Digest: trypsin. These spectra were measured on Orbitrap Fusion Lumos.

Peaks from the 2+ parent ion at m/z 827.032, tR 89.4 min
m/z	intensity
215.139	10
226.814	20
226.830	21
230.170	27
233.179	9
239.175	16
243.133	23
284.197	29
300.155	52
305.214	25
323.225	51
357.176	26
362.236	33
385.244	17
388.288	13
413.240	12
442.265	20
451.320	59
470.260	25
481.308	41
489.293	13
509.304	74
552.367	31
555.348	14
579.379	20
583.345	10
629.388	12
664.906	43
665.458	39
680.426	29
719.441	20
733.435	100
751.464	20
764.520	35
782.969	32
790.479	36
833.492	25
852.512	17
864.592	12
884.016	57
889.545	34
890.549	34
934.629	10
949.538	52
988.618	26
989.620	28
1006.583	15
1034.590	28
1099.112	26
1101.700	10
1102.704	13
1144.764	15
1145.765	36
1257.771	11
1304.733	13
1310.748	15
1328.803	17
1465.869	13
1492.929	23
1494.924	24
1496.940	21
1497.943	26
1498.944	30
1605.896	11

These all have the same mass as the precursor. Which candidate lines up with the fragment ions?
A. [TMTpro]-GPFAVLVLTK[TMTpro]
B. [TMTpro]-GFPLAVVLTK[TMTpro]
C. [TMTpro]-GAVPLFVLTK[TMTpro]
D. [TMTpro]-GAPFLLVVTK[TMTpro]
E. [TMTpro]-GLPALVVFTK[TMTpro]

Choice B, [TMTpro]-GFPLAVVLTK[TMTpro]. The b and y ion matches total 8 for A, 13 for B, 9 for C, 5 for D and 4 for E.

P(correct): 99%
Fragment assignments: 451.320 y1, 552.367 y2, 665.458 y3, 764.520 y4, 934.629 y6, 1144.764 y8, 362.236 b1, 509.304 b2, 719.441 b4, 790.479 b5, 889.545 b6, 988.618 b7, 1101.700 b8, 481.308 a2, 284.197 internal LAV, 305.214 whole tag, 890.549 b6+i, 989.620 b7+i